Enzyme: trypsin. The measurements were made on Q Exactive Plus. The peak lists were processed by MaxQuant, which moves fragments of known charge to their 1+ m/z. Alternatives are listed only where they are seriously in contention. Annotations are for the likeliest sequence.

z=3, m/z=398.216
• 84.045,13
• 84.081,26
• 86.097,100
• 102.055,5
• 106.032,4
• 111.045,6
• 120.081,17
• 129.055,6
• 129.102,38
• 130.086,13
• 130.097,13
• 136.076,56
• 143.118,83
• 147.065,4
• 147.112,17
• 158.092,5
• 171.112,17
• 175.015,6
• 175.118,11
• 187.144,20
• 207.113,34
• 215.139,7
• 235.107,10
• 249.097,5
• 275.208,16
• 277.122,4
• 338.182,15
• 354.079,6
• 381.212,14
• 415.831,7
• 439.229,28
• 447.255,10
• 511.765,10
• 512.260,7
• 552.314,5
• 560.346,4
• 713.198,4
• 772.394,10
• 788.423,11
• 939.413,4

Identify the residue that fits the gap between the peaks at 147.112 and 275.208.
The peaks are 128.096 apart, matching lysine (K) with residue mass 128.095.

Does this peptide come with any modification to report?
None to report.

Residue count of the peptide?
Peptide length = 11 residues.

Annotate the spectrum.
84.081 is imm K-NH3, 86.097 is imm L/I, 129.102 is y1-H2O, 130.086 is y1-NH3, 136.076 is imm Y, 143.118 is a2, 147.112 is y1, 171.112 is b2, 207.113 is internal AY-CO, 235.107 is internal AY, 275.208 is y2, 447.255 is y4, 511.765 is y9^2, 788.423 is y7

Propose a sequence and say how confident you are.
GLAYNNIGDKK
Reliability: 0.99
Lower-ranked matches: none found

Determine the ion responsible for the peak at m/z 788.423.
The ion observed at m/z 788.423 is y7. It represents the last 7 residues (NNIGDKK), charge 1+.

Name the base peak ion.
You are looking at imm L/I at m/z 86.097, which corresponds to the immonium ion of leucine or isoleucine.

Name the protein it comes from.
Tetratricopeptide repeat-containing protein (SAMN05444388_10337, A0A1M5KDX1), residues 130 to 140.

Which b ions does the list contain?
b2.